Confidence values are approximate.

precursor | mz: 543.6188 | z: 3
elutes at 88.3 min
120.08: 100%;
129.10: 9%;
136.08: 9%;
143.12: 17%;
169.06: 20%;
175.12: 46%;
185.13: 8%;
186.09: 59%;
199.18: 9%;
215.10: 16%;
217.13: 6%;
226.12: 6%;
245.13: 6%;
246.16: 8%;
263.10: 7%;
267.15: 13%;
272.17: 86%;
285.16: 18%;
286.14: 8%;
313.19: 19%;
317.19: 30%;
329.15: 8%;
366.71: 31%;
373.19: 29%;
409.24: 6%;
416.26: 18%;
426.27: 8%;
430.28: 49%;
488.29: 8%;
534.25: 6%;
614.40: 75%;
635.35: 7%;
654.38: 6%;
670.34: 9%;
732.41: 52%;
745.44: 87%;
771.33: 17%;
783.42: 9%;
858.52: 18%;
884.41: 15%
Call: GQVADGDQIMALLAAR (99%)
Modified residues: none | Calculated mass: 1627.8352 Da | Bond coverage: 9 of 15 | Measured neutral mass: 1627.835 Da | Order not shown by the fragments: G1-Q2, A4-Q8, A11-L12
Interpreted peaks: b2-NH3+ at 169.06 | y1+ at 175.12 | int. AL at 185.13 | b2+ at 186.09 | y2+ at 246.16 | b3+ at 285.16 | int. VAD at 286.14 | y3+ at 317.19 | y4+ at 430.28 | y6+ at 614.40 | y7+ at 745.44 | b8+ at 771.33 | y8+ at 858.52 | b9+ at 884.41
Probable second peptide in the scan: QAIILDEIPFQVNK (3+), giving b3+ at 313.19 | b4+ at 426.27 | y5+ at 635.35 | b6+ at 654.38 | y6+ at 732.41 | b7+ at 783.42

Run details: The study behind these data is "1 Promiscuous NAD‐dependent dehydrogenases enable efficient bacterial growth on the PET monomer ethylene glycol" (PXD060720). The sample derives from Paracoccus denitrificans SD1. Sample conditions: material: cells. Cleavage enzyme: trypsin. These are HCD spectra acquired on Orbitrap Exploris 480.